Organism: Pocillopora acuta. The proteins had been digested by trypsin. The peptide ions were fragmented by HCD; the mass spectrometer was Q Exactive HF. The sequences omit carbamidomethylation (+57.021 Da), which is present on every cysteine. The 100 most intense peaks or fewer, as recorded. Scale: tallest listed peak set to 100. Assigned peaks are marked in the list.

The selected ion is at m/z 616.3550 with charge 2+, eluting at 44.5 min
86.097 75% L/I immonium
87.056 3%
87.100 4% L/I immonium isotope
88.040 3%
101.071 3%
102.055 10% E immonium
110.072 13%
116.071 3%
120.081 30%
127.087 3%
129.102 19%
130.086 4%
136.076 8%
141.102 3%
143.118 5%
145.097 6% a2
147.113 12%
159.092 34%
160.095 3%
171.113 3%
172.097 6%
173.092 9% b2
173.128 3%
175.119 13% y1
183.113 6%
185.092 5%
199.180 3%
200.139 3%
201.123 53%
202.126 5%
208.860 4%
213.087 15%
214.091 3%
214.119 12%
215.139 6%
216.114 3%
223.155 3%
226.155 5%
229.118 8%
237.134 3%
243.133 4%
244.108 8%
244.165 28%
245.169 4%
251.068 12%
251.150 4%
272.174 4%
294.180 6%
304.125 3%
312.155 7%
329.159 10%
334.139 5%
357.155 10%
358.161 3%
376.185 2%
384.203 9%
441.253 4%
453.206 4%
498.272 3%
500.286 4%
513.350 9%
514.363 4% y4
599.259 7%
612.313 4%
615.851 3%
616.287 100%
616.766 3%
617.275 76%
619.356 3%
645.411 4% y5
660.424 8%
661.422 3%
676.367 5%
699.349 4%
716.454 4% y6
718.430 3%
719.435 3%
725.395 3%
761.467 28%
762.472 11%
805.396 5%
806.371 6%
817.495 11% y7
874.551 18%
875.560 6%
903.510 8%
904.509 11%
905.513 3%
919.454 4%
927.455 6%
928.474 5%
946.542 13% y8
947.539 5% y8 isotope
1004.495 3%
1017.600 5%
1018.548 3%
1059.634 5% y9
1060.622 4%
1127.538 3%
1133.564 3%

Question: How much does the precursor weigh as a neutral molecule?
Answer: That works out to 1230.695 Da: (m/z − 1.00728) × 2.

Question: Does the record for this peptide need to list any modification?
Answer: No, none.

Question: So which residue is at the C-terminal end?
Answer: R = arginine.

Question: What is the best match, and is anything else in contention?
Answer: TAIETAMLLLR
Confidence in the match: confident, 99%
Runners-up: n/a

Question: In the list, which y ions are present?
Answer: y1, y4, y5, y6, y7, y8 and y9.

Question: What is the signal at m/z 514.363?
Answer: That's y4 at m/z 514.363, in other words the last 4 residues (LLLR), charge 1+.